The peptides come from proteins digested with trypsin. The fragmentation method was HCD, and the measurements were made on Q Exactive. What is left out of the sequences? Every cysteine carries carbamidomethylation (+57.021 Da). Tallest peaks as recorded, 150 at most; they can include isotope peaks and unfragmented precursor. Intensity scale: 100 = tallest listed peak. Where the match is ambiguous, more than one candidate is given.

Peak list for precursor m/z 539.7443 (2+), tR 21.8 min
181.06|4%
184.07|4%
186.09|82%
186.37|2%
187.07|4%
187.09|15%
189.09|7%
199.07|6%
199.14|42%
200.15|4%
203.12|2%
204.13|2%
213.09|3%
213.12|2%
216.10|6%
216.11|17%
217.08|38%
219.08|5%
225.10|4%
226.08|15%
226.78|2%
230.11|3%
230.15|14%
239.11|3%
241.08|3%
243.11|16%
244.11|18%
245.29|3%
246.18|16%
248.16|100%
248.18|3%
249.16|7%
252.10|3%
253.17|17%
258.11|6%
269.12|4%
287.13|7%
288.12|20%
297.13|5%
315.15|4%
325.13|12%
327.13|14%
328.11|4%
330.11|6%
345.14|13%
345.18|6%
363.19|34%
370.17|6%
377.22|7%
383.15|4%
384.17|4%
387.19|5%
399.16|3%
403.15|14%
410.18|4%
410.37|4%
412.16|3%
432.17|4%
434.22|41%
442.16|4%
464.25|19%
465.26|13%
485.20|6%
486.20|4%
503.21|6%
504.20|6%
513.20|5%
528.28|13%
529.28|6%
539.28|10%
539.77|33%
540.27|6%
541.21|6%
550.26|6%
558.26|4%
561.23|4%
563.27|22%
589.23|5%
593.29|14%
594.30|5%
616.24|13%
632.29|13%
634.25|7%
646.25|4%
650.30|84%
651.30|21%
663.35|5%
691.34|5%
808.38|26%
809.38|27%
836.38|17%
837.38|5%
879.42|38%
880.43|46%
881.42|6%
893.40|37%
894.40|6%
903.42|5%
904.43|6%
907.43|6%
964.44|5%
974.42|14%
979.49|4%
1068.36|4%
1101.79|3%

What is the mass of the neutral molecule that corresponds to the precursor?
1077.474 Da, where the mass equals 2 times (m/z − 1.00728).

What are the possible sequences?
NAGWSEADTK
Match probability: 0.99

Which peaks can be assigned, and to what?
b(2) (186.09), int. AD (187.07), int. SE-CO (189.09), int. SE-H2O (199.07), int. GW-CO (216.11), int. SE (217.08), b(3)-H2O (225.10), b(3)-NH3 (226.08), y(2)-H2O (230.15), b(3) (243.11), int. GW (244.11), y(2) (248.16), y(2) isotope (249.16), int. SEA (288.12), int. AGW (315.15), y(3)-H2O (345.18), y(3) (363.19), int. SEAD (403.15), y(7)-NH3 2+ (410.18), y(4) (434.22), y(5) (563.27), y(6)-H2O (632.29), y(6) (650.30), y(6) isotope (651.30), y(7) (836.38), y(7) isotope (837.38), y(8) (893.40), y(8) isotope (894.40), y(9) (964.44)
Probably co-isolated: VVASQESMVK [z=2] - b(2) (199.14), y(2) (246.18), y(3) (377.22), y(4) (464.25), y(5) (593.29), y(8) (879.42)